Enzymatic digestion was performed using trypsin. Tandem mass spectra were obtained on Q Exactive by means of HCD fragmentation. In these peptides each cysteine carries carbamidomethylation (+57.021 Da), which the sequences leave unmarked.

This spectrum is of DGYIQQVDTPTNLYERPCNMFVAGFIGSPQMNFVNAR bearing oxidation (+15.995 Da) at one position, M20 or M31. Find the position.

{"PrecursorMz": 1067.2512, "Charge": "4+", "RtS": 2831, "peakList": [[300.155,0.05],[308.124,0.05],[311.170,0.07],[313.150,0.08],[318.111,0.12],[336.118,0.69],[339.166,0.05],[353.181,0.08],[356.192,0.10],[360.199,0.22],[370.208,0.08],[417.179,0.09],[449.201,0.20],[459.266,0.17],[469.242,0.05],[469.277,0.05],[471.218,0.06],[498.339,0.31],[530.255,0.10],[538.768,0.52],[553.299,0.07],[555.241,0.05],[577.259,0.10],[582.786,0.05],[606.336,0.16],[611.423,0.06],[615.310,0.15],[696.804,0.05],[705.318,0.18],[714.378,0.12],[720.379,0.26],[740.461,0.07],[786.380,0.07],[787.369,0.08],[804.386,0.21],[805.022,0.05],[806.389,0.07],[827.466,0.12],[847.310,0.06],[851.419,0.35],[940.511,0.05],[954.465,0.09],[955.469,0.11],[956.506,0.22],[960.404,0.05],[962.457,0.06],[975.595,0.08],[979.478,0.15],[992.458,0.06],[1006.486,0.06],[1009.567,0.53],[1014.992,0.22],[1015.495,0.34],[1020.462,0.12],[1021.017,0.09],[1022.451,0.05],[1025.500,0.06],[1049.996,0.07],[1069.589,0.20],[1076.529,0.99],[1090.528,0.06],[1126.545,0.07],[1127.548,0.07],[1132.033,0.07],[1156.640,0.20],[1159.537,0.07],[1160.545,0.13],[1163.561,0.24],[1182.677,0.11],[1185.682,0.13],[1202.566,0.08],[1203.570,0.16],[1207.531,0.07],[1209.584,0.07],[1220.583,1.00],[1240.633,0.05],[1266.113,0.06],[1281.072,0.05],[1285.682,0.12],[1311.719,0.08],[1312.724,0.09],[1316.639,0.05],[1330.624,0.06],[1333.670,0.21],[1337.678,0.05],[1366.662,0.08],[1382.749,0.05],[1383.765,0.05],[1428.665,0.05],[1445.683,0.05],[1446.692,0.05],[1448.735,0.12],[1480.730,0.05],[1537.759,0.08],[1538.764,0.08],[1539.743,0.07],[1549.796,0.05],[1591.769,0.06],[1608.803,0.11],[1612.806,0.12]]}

The signal assigned to y_9²⁺ at 538.768, y_9 at 1076.529 and y_11 at 1220.583 is compatible with M20 and not with M31. The modification is placed on M20, which gives DGYIQQVDTPTNLYERPCNM[Oxidation]FVAGFIGSPQMNFVNAR.

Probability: 99%
Peak identities:
300.155,internal-TPT
308.124,a_3
313.150,internal-PTN
318.111,b_3-H2O
336.118,b_3
356.192,internal-QQV
360.199,y_3
370.208,internal-IQQ
449.201,b_4
459.266,y_4
469.277,internal-IQQV
471.218,internal-QQVD
530.255,y_9-NH3²⁺
538.768,y_9²⁺
577.259,b_5
606.336,y_5
705.318,b_6
720.379,y_6
786.380,b_7-H2O
804.386,b_7
851.419,y_7
962.457,y_8-NH3
979.478,y_8
1020.462,b_9
1049.996,y_19-NH3²⁺
1076.529,y_9
1163.561,y_10
1202.566,y_11-H2O
1220.583,y_11
1316.639,y_12-NH3
1333.670,y_12
1428.665,b_13-NH3
1445.683,b_13
1446.692,b_13 isotope
1480.730,y_13
1537.759,y_14
1538.764,y_14 isotope
1591.769,y_15-NH3
1608.803,y_15